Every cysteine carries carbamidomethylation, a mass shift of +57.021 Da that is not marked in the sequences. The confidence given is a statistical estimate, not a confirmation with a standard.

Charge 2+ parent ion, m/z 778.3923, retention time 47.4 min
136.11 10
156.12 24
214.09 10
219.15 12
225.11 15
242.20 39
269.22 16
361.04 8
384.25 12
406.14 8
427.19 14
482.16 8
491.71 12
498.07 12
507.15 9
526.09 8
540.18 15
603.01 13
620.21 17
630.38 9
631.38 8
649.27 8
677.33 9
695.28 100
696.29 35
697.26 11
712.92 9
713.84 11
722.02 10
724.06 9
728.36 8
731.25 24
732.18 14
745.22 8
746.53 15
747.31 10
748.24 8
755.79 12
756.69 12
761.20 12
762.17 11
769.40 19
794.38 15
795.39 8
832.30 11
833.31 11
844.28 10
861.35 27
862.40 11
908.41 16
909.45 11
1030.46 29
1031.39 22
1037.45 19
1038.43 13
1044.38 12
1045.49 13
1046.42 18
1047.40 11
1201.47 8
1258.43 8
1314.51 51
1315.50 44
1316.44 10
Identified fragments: y1 (156.12) | y2 (269.22) | y3 (384.25) | y6 (695.28) | y7 (794.38) | y8 (908.41) | y9 (1037.45) | y12 (1314.51) | y13^2 (722.02) | b2 (242.20) | b8 (861.35) | y6-18 (677.33) | b2-17 (225.11) | b7-17 (745.22) | b8-17 (844.28) | a2 (214.09) | a6 (620.21) | precursor-18^2 (769.40) | immonium Y (136.11) | y6 iso1 (696.29) | y7 iso1 (795.39) | b8 iso1 (862.40) | y8 iso1 (909.45) | y9 iso1 (1038.43) | y12 iso1 (1315.50)
Top candidate: IQGGYENVPTIDIH
Probability: 99%
Mods: none | Molecular formula: C69H106N18O23 | Calculated mass: 1554.7678 Da | Mass error: +1.4 ppm | Intensity explained: 54% | Bond coverage: 9 of 13 | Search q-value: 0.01 | Precursor neutral mass: 1554.770 Da

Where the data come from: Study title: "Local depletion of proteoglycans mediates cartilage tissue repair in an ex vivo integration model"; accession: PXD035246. The material is from Sus scrofa domesticus. Sample details: material: articular cartilage explant; medium: SILAC DMEM with 10% dialyzed FBS, heavy arginine and lysine. The proteins had been digested by trypsin. Data were collected with HCD fragmentation on Orbitrap Fusion Lumos. Fragment tolerance: 0.5 m/z.